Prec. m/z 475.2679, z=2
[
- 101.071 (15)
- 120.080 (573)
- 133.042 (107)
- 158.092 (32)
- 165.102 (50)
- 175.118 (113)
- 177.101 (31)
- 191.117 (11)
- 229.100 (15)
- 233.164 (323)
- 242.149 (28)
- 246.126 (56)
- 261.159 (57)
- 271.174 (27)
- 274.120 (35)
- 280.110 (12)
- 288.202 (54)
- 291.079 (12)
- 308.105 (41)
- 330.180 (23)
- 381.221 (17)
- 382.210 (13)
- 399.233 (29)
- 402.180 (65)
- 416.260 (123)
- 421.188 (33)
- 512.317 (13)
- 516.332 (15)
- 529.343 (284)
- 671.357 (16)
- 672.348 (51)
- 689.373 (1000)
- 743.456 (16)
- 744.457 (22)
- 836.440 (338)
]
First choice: LFC(cam)LQLR
ID confidence: confident
Mods: carbamidomethylation on C3
Precursor mass error: -0.3 ppm
Matched intensity: 93%
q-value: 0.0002
Protein: Myeloid cell nuclear differentiation antigen (MNDA, P41218)
Protein's organism: Homo sapiens
Matched peaks:
mz,ion
101.071,imm Q
120.080,imm F
133.042,imm C(cam)
158.092,y1-NH3
175.118,y1
233.164,a2
242.149,int. LQ
246.126,int. C(cam)L-CO
261.159,b2
271.174,y2-NH3
274.120,int. C(cam)L
280.110,int. FC(cam)-CO
288.202,y2
308.105,int. FC(cam)
399.233,y3-NH3
402.180,int. C(cam)LQ
416.260,y3
421.188,b3
512.317,y4-NH3
529.343,y4
672.348,y5-NH3
689.373,y5
836.440,y6

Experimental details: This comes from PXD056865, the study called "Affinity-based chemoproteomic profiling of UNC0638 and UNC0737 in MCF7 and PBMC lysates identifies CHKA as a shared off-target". The sample under study is from Homo sapiens. Affinity-based chemoproteomics was used to find protein targets of the G9a/GLP inhibitor UNC0638 and its inactive control UNC0737. A biotinylated UNC0638 analogue on streptavidin beads enriched binders from MCF7 or PBMC lysates pre-incubated with DMSO, UNC0638 or UNC0737 as competitors. The sample: strain: peripheral blood mononuclear cells; material: whole cell lysate; extract: affinity pull-down on immobilised UNC0965 (biotinylated UNC0638). The proteins had been digested by trypsin. The mass spectrometer used for acquisition was Q Exactive. Multiply charged fragments may be listed at their singly charged m/z, since the data were charge-deconvoluted.